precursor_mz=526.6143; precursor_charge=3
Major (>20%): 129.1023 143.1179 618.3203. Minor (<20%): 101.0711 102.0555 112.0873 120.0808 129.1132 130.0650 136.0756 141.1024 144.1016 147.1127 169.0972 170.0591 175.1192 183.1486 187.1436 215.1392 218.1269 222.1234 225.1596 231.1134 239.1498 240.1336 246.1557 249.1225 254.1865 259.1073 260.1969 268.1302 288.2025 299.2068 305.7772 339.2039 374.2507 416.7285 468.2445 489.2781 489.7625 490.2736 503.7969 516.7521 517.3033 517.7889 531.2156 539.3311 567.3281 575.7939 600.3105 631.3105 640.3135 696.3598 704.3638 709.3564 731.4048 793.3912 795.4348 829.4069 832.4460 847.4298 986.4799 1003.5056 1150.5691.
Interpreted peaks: 175.12 (y1 +R) | 246.16 (y2 +A) | 374.25 (y3 +K) | 489.28 (y4 +D) | 618.32 (y5 +E) | 731.40 (y6 +L) | 832.45 (y7 +T) | 416.73 (y7 2+) | 1003.51 (y9 +GN) | 1150.57 (y10 +F) | 575.79 (y10 2+) | 640.31 (y11 2+ +E) | 704.36 (y12 2+ +K) | 299.21 (b2 +[Carbamidomethyl]-LK) | 847.43 (b7) | 600.31 (y5-H2O) | 986.48 (y9-NH3) | 631.31 (y11-H2O 2+) | 141.10 (b2-H2O 2+) | 143.12 (a1) | 187.14 (internal TL-CO) | 215.14 (internal TL) | 102.06 (E immonium) | 112.09 (R-NH3 immonium) | 120.08 (F immonium) | 129.11 (R immonium)
Rank 1: [Carbamidomethyl]-LKEFGNTLEDKAR (85%)
Theoretical neutral mass: 1576.8209 Da
Precursor error: +0.1 ppm
Intensity explained: 57%
Bond coverage: 11 of 12
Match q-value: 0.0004

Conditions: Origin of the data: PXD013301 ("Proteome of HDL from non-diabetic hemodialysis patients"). Sample species: Homo sapiens. Sample details: material: HDL from plasma; clinical group: healthy control (potential kidney donor). Cleavage enzyme: trypsin. Tandem mass spectra were obtained on Q Exactive.